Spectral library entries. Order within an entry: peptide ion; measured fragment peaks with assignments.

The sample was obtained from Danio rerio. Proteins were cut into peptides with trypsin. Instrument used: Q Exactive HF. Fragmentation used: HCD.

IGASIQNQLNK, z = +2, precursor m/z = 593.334
110.072,30; 120.081,58; 129.102,58 <y1-H2O>;
133.061,26; 136.076,27; 143.118,63 <a2>;
147.112,36 <y1>; 171.113,100 <b2>; 173.129,28;
175.119,24; 183.115,21; 201.123,27;
214.243,67; 214.268,36; 215.140,20;
245.796,17; 254.151,20; 261.156,28 <y2>;
263.140,26; 301.451,27; 325.225,18;
327.701,37; 329.185,24 <b4>; 330.365,16;
363.217,21; 412.752,24; 472.288,85;
487.262,19; 493.729,30; 551.297,18;
560.791,64; 565.796,24; 571.358,35;
616.337,19 <y5>; 672.400,81; 701.351,23;
728.373,21; 743.439,27; 744.400,31 <y6>;
816.840,18; 842.508,57; 895.342,18;
944.520,41 <y8>; 950.476,19; 958.396,21;
1072.571,34 <y10>; 1073.570,35 <y10 13C>
Confidence in the match: very strong

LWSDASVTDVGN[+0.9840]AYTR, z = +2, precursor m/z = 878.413
110.072,7; 120.081,10; 124.595,4;
129.103,11; 129.752,4; 130.066,10;
132.081,12; 141.067,5 <int. AS-H2O>; 141.103,54;
147.113,6; 159.078,9 <int. AS>; 159.092,27 <imm. W>;
175.120,15 <y1>; 187.087,20; 187.105,5;
270.145,8; 272.177,39 <a2>; 274.106,15 <int. SDA>;
276.169,6 <y2>; 294.841,5; 300.172,53 <b2>;
301.430,7; 343.126,6; 387.195,13;
389.147,10 <int. WSD>; 414.160,8; 432.182,6;
439.232,7 <y3>; 441.248,8; 442.190,9;
456.221,5; 460.183,8 <int. WSDA>; 484.222,4 <b4-H2O>;
502.238,8 <b4>; 510.267,73 <y4>; 527.247,6;
545.267,12; 573.277,6 <b5>; 579.297,6;
625.297,16 <y5>; 660.303,6 <b6>; 682.315,48 <y6>;
683.194,6; 741.367,6 <b7-H2O>; 765.360,8;
779.371,20; 781.384,44 <y7>; 834.421,13;
860.405,7; 896.411,35 <y8>; 997.462,100 <y9>;
1096.533,32 <y10>; 1110.501,8; 1183.558,58 <y11>;
1254.598,25 <y12>; 1369.630,18 <y13>; 1456.660,78 <y14>
Confidence in the match: very strong

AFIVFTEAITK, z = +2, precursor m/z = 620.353
110.072,17; 120.081,72 <imm. F>; 128.071,14;
129.066,4; 129.103,17 <y1-H2O>; 130.087,7 <y1-NH3>;
136.076,10; 143.118,5; 147.077,7;
147.113,18 <y1>; 159.092,4; 167.082,12;
171.113,4; 173.128,5; 175.071,6;
175.120,6; 181.134,8; 184.109,10;
185.165,28 <int. IV-CO>; 191.118,70 <a2>; 195.077,4;
201.124,3; 209.129,5; 212.103,43;
213.160,13 <int. IV>; 215.139,4 <int. IT>; 219.113,100 <b2>;
219.151,3; 233.166,12 <int. FI-CO>; 234.124,5;
235.107,4; 242.150,8; 244.093,7;
248.161,15 <y2>; 249.124,4 <int. FT>; 253.094,8;
261.160,7 <int. FI>; 262.142,8; 263.102,6;
270.145,12; 274.122,3; 287.175,8;
288.155,4; 302.135,9 <int. TEA>; 314.149,4;
332.197,43 <b3>; 334.142,4; 342.215,4;
359.171,8; 361.245,11 <y3>; 372.150,4;
378.167,4 <int. FTE>; 385.187,4; 399.200,18;
403.167,5; 415.220,3 <int. TEAI>; 431.266,6 <b4>;
432.282,13 <y4>; 449.203,15 <int. FTEA>; 530.243,5;
530.312,4; 532.236,4; 534.290,4;
544.277,4; 548.272,9; 551.267,10;
561.327,9 <y5>; 562.284,8; 611.262,3;
643.342,4; 645.328,6; 661.357,7;
662.372,32 <y6>; 693.301,7; 694.305,9;
698.329,5; 759.379,9; 780.330,3;
791.442,6; 795.399,4; 797.395,5;
808.329,4; 809.449,88 <y7>; 872.467,13;
879.361,6; 880.367,17; 890.492,4 <y8-H2O>;
893.423,5; 908.511,82 <y8>; 943.505,32;
974.476,8; 1021.594,30 <y9>; 1026.431,3;
1027.437,20; 1056.573,5; 1113.605,16;
1124.454,4; 1141.481,14; 1184.631,4;
1241.662,6
Confidence in the match: very strong

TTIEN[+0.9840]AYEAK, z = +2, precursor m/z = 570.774
110.072,4; 112.076,2; 112.087,4;
115.087,3; 120.081,5; 129.103,12 <y1-H2O>;
129.113,2; 130.087,17 <y1-NH3>; 136.076,5 <imm. Y>;
142.832,16; 142.846,12; 143.118,3;
147.113,12 <y1>; 157.097,5; 157.110,3;
157.133,3; 158.093,2; 159.077,3;
171.113,3; 175.105,13 <a2>; 175.120,9;
185.092,7 <b2-H2O>; 185.165,2; 187.109,3;
187.145,7; 201.124,5 <y2-NH3>; 203.103,14 <b2>;
212.140,8; 212.846,8; 212.873,4;
215.140,5; 218.151,9 <y2>; 226.118,2;
226.156,2; 229.118,2; 229.155,4;
230.150,2; 243.135,3; 244.094,3;
244.131,2; 254.153,4; 255.114,2;
255.146,100; 255.177,2; 262.139,7;
272.172,22; 282.182,10; 286.142,2;
293.113,2; 298.179,6 <b3-H2O>; 300.193,3;
325.224,2; 327.700,2; 329.183,4 <y3-H2O>;
347.195,3 <y3>; 353.220,3; 355.196,2;
364.151,2 <int. AYE>; 368.229,10; 383.233,2;
385.255,4; 390.199,2; 413.255,2;
436.257,7; 454.266,6; 472.287,7;
479.185,2; 510.257,4 <y4>; 518.277,6;
528.307,2; 529.337,4; 535.330,2;
539.759,4; 541.349,5; 553.348,29;
554.331,15; 555.276,2; 562.774,2;
581.291,6 <y5>; 605.300,2; 608.223,2;
624.302,3; 672.405,6; 696.320,11 <y6>;
743.467,2; 782.393,2; 783.411,3;
803.459,2; 807.354,3 <y7-H2O>; 809.396,4;
825.362,22 <y7>; 842.515,2; 852.439,4;
880.430,4; 911.464,4; 938.445,20 <y8>;
995.460,8; 1013.467,2; 1026.495,3;
1039.501,3 <y9>
Confidence in the match: very strong